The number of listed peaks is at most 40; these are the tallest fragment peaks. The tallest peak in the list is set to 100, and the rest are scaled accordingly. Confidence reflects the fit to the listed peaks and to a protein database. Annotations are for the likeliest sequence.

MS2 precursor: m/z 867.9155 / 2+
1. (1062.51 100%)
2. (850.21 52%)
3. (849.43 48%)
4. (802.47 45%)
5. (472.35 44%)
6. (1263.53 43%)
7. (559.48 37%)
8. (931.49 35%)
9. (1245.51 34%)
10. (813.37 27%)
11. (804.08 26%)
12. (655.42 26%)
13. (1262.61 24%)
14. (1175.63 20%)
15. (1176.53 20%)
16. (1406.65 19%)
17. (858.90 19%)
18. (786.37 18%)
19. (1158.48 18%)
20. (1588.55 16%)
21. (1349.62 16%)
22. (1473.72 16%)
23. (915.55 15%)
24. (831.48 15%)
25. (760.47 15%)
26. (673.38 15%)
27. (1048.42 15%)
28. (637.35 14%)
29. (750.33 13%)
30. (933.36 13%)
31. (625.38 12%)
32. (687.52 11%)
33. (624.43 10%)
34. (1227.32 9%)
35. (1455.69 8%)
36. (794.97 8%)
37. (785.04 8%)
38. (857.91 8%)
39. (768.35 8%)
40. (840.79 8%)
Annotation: y4 (472.35), y5 +S (559.48), y6 +Q (687.52), y7 +D (802.47), y8 +E (931.49), y9 +M (1062.51), y10 +I (1175.63), y11 +S (1262.61), y12 +S (1349.62), y13 +G (1406.65), y14++ +L (760.47), y15++ +S (804.08), b8 (673.38), b10 +ME (933.36), b11 +D (1048.42), b13 +QS (1263.53), b15 +PI (1473.72), b8-H2O (655.42), b9-H2O (786.37), b15-H2O (1455.69), b12-H2O or y10-NH3 (1158.48), b13-H2O or y11-NH3 (1245.51), parent-H2O++ (858.90)
Candidates, best first:
1. GASLGSSIMEDQSPIDK (almost certain, 99%)
Mods: none | Formula: C71H119N19O29S | Share of listed intensity explained: 68% | Precursor neutral mass: 1733.816 Da

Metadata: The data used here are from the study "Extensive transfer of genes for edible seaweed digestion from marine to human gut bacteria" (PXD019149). The specimen is from Bacteroides thetaiotaomicron. Sample details: strain: 3731. The sample was digested using trypsin. The instrument was LTQ Orbitrap Classic. Low-resolution MS/MS; allow 0.5 m/z on fragment masses.